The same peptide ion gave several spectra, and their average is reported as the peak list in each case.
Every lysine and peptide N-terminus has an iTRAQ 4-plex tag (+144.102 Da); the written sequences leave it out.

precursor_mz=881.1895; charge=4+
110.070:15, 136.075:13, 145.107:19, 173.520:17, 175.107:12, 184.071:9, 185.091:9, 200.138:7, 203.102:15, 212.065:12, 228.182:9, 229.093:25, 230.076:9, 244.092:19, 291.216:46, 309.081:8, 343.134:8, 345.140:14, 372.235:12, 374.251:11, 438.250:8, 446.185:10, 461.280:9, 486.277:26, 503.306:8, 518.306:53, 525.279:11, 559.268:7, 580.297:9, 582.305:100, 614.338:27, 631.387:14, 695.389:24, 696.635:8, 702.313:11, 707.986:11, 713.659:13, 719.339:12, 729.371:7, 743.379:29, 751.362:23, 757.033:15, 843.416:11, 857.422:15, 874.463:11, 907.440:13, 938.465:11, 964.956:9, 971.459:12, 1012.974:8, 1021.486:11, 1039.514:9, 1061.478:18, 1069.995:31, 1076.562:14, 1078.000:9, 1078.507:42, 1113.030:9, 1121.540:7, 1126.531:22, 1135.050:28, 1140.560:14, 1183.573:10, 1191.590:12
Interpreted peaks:
* 291.22 = y1
* 438.25 = y2
* 525.28 = y3
* 582.31 = y4
* 695.39 = y5
* 938.47 = y7
* 1039.51 = y8
* 1140.56 = y9
* 372.24 = b2
* 486.28 = b3
* 614.34 = b4
* 743.38 = b5
* 857.42 = b6
* 971.46 = b7
* 907.44 = b13 2+
* 1021.49 = b15 2+
* 1078.51 = b16 2+
* 1135.05 = b17 2+
* 1191.59 = b18 2+
* 374.25 = y2-CH4SO
* 461.28 = y3-CH4SO
* 518.31 = y4-CH4SO
* 631.39 = y5-CH4SO
* 874.46 = y7-CH4SO
* 1076.56 = y9-CH4SO
* 1012.97 = b15-NH3 2+
* 1070.00 = b16-NH3 2+
* 1126.53 = b17-NH3 2+
* 175.11 = internal-TT-CO
* 185.09 = internal-TT-H2O
* 203.10 = internal-TT
* 229.09 = internal-NN
* 244.09 = internal-EN
* 343.13 = internal-NNN
* 345.14 = internal-TDQ
* 446.19 = internal-TTDQ
* 145.11 = intact tag
Putative peptide: INNQENNNNNNNKNNNIITTDQIGSM[+15.9949]K, probability 0.99
Mods: oxidation on M26
Formula: C133[13C]9H237N46[15N]3O53S
Calculated monoisotopic mass: 3520.7290 Da
Cleavages seen: 18 of 26
Residues the ladder does not order: I1-N2, N8-K13, D21-Q22

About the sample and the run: The sample was obtained from Plasmodium falciparum. Fragmentation mode: HCD.